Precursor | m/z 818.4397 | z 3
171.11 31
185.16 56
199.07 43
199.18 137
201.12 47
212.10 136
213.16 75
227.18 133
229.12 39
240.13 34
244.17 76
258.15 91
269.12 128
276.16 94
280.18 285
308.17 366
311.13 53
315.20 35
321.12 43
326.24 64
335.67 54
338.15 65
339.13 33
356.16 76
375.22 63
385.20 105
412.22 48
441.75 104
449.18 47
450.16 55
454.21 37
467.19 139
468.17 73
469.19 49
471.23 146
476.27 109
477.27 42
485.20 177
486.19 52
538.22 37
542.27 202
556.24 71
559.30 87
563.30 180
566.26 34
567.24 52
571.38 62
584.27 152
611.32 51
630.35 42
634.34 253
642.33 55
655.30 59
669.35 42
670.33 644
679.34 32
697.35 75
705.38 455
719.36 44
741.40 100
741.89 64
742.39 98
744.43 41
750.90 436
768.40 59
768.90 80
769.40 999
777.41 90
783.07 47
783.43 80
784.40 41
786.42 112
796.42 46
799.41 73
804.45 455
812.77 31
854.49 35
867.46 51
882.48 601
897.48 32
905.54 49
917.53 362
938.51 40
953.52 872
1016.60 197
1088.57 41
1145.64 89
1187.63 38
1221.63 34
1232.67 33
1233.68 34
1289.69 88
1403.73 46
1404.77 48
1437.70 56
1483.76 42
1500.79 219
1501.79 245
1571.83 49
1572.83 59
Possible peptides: {"H[Carbamidomethyl]IYAQVIAPNGSEVLVAASTVEK": "weak, 50%", "[Carbamidomethyl]-HIYAQVIAPNGSEVLVAASTVEK": "very weak, 20%"}
Measured neutral mass: 2452.297 Da
Peaks accounted for for the first candidate: 769.40 (b6) | 953.52 (b8) | 670.33 (b5) | 882.48 (b7) | 804.45 (y8) | 705.38 (y7) | 750.90 (y15++) | 308.17 (b2) | 917.53 (y9) | 280.18 (a2) | 634.34 (y6) | 1501.79 (y15 M+1) | 1500.79 (y15) | 542.27 (b4) | 1016.60 (y10) | 563.30 (y5) | 485.20 (internal PNGSE) | 584.27 (internal PNGSEV) | 471.23 (b3) | 212.10 (internal PN) | 269.12 (internal PNG) | 786.42 (y16++) | 476.27 (y4) | 385.20 (b6++) | 441.75 (b7++) | 741.40 (a6) | 742.39 (y15-H2O++ M+1) | 276.16 (y2) | 258.15 (y2-H2O) | 777.41 (y16-H2O++) | 1145.64 (y11) | 1289.69 (y13) | 768.90 (b14++) | 356.16 (internal PNGS) | 213.16 (internal VI) | 741.89 (y15-H2O++) | 375.22 (y3) | 1572.83 (y16 M+1) | 1437.70 (b13) | 185.16 (internal VI-CO) | 642.33 (a5) | 335.67 (b5++) | 611.32 (b11++) | 1571.83 (y16) | 201.12 (internal TV) | 1403.73 (y14) | 719.36 (b13++) | 1483.76 (y15-NH3) | 477.27 (b8++) | 229.12 (internal EV) | 854.49 (a7) | 1221.63 (b11) | 1233.68 (y12 M+1) | 1232.67 (y12) | 812.77 (parent-NH3+++) | 171.11 (internal VA)

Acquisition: The sample: method: data-dependent acquisition. The enzyme used for digestion was trypsin. Precursors were fragmented using HCD.